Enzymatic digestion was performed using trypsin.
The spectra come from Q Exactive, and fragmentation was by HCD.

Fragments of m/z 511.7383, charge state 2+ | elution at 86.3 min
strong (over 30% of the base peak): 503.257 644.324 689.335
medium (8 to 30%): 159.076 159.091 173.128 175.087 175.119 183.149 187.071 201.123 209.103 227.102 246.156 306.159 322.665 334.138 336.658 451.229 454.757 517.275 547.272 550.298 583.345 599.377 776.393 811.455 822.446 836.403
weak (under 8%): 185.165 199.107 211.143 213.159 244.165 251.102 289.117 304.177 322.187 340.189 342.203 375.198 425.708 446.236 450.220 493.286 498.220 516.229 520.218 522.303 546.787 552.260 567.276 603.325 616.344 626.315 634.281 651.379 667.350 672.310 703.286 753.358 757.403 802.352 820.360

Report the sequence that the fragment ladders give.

The precursor appears at m/z 511.7383 with charge 2+; its neutral mass is 1021.462 Da.

y ions, from the C-terminus, starting at water plus a proton (19.018):
y1 175.119: +156.101 = R
y2 246.156: +71.037 = A
y3 375.198: +129.042 = E
y4 446.236: +71.038 = A
y5 503.257: +57.021 = G
y6 689.335: +186.078 = W
y7 836.403: +147.068 = F
Subtracting the last y ion from MH+: 186.07 = a gap that may be W, or A + D, or E + G (this step gives no order)

In the b series, reading runs from the N-terminus and begins at a proton (1.007):
b? 187.071: +186.064 = a gap that may be W, or A + D, or E + G (this step gives no order)
b? 334.138: +147.067 = F
b? 520.218: +186.080 = W

Together the steps give <186.064>FWGAEAR, with each open stretch written as its mass.

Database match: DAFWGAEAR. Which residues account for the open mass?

186.064: DA, 186.064 by calculation
Whole peptide: calculated 1021.462 Da, measured 1021.462.

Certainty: 0.99
Peak annotations:
159.076	a2+
159.091	immonium W
175.119	y1+
187.071	b2+
246.156	y2+
334.138	b3+
336.658	y6-NH3++
375.198	y3+
446.236	y4+
503.257	y5+
520.218	b4+
672.310	y6-NH3+
689.335	y6+
836.403	y7+